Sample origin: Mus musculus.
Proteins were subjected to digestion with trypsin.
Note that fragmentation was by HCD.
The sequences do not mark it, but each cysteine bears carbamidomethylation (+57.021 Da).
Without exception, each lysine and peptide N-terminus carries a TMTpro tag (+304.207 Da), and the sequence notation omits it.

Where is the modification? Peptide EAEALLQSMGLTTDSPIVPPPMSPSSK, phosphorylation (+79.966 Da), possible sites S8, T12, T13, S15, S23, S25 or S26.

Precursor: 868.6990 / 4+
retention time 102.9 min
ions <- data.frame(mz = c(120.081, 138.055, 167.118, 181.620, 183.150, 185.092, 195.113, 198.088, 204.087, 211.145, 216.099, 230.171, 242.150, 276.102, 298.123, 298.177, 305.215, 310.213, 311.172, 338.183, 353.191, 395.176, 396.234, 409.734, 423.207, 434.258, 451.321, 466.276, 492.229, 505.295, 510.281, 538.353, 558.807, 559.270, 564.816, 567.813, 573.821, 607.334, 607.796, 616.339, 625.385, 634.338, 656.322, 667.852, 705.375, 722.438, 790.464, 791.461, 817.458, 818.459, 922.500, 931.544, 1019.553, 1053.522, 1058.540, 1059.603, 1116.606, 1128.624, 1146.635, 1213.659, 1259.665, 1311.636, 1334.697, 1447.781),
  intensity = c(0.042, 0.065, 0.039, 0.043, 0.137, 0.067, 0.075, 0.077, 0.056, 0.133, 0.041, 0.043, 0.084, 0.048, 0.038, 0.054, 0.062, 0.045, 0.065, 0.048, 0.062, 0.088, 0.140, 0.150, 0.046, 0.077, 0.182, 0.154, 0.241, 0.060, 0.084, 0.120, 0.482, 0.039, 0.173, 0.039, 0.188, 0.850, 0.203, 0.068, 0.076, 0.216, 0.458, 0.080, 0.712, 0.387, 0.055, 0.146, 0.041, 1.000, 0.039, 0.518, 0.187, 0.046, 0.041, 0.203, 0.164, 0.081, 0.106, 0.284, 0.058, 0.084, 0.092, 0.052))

Fits S23, not S25: y3 at 625.385 and y4 at 722.438. A fit to y2 at 538.353, y3 at 625.385 and y4 at 722.438 is obtained with S23 and not with S26. The site that agrees with y8 2+ at 607.796, y9 2+ at 656.322 and y9 at 1311.636 is S23 and not S15. The modified residue is S23: EAEALLQSMGLTTDSPIVPPPMS(ph)PSSK.

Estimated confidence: 99%
Annotated peaks:
y1: 451.321
y2: 538.353
y3: 625.385
y4: 722.438
y7 2+: 559.270
y8 2+: 607.796
y9: 1311.636
y9 2+: 656.322
b1: 434.258
b2: 505.295
b3: 634.338
b4: 705.375
b5: 818.459
b6: 931.544
b7: 1059.603
b8: 1146.635
b10: 1334.697
b11: 1447.781
y5-H3PO4: 791.461
y5-H3PO4 2+: 396.234
y6-H3PO4: 922.500
y7-H3PO4: 1019.553
y7-H3PO4 2+: 510.281
y8-H3PO4: 1116.606
y8-H3PO4 2+: 558.807
y9-H3PO4: 1213.659
y9-H3PO4 2+: 607.334
b8-H2O: 1128.624
b9-H2O: 1259.665
a5: 790.464
PP-CO internal: 167.118
PI-CO internal: 183.150
SP internal: 185.092
PP internal: 195.113
QS-H2O internal: 198.088
PI internal: 211.145
QS internal: 216.099
LQ internal: 242.150
SMG internal: 276.102
SPI internal: 298.177
PIV internal: 310.213
PPPM internal: 423.207
cleaved tag: 305.215